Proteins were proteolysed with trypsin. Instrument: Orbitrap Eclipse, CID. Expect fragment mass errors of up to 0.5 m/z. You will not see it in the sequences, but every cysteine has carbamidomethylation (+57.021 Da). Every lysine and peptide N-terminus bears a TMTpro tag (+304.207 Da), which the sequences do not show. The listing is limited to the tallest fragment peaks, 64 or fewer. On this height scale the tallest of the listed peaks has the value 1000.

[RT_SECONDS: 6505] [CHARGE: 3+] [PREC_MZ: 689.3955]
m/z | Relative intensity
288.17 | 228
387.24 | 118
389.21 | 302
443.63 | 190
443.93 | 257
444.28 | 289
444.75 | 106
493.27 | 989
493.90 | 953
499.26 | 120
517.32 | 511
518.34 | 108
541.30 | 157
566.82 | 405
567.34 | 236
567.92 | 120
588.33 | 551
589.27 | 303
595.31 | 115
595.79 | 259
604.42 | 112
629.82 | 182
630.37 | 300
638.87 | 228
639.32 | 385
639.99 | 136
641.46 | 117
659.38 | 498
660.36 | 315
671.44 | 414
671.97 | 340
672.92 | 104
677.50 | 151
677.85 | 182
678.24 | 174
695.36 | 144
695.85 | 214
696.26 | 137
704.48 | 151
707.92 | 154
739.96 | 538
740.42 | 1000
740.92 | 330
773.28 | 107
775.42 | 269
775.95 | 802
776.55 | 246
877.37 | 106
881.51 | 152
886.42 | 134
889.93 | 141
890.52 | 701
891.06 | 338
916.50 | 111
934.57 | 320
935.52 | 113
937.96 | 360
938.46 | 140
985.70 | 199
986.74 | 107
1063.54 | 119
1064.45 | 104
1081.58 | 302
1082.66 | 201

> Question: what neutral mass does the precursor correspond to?
2065.165 Da, which is the difference m/z − 1.00728 multiplied by 3.

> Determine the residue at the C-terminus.
R = arginine.

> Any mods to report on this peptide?
No, none.

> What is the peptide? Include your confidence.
{"QLVQLVFGSMAAQTLR": 0.99}

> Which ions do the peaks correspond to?
288.17 y2 | 389.21 y3 | 499.26 y4-H2O | 517.32 y4 | 541.30 y10++ | 588.33 y5 | 595.31 b8++ | 639.32 b9++ | 659.38 y6 | 695.36 b10-H2O++ | 704.48 b10++ | 740.42 b11++ | 775.42 b12++ | 877.37 y8 | 889.93 b14++ | 916.50 y9-H2O | 934.57 y9 | 935.52 y9 M+1 | 985.70 b6 | 986.74 b6 M+1 | 1063.54 y10-H2O | 1081.58 y10 | 1082.66 y10 M+1

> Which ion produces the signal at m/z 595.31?
The peak at m/z 595.31 is the ion b8++, which here means the first 8 residues (QLVQLVFG), charge 2+.

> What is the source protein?
O-methyltransferase, family 2 (KY5_6801, A0A291QJB7), residues 12 to 27.

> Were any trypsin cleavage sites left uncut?
No, none.